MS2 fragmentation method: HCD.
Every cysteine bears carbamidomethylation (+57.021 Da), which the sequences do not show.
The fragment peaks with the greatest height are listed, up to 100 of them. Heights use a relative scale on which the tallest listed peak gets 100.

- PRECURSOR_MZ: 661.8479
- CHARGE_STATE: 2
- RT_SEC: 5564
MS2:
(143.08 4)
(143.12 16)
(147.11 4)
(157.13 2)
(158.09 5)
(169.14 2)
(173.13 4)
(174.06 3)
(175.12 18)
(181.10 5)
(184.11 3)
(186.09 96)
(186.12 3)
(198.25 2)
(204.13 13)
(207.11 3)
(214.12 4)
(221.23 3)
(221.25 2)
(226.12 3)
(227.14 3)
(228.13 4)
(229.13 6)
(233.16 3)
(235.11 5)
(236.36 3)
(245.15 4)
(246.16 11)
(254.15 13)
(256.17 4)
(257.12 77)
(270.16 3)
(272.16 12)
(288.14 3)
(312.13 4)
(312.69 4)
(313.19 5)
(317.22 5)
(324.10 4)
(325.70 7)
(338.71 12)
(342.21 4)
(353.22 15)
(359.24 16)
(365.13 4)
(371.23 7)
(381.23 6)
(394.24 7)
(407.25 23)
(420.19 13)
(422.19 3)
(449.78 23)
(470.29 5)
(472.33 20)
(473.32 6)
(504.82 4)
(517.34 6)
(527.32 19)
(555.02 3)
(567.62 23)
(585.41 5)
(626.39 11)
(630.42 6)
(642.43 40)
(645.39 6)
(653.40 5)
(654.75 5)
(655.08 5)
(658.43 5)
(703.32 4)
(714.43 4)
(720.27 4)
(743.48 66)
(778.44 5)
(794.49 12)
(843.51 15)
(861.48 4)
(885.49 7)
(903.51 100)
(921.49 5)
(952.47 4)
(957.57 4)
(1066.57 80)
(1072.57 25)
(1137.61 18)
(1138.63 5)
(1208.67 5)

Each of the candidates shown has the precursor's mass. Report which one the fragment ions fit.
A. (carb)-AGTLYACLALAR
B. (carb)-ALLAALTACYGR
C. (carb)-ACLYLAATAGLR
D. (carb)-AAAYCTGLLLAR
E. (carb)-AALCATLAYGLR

(D)
How many b and y ions match? 3 for A, 2 for B, 1 for C, 13 for D and 3 for E.

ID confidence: firm
Assignments:
- y1 +R, 175.12
- y2 +A, 246.16
- y3 +L, 359.24
- y4 +L, 472.33
- y5 +L, 585.41
- y6 +G, 642.43
- y7 +T, 743.48
- y8 +C, 903.51
- y9 +Y, 1066.57
- y10 +A, 1137.61
- b2 +(carb)-AA, 186.09
- b3 +A, 257.12
- b4 +Y, 420.19
- y3-17, 342.21
- y8-18, 885.49
- b7-18, 720.27
- a2, 158.09
- a3, 229.13
- int AA, 143.08
- int AY-28, 207.11
- int AY, 235.11
- int TGL-18, 254.15
- int TGL, 272.16
- int YC, 324.10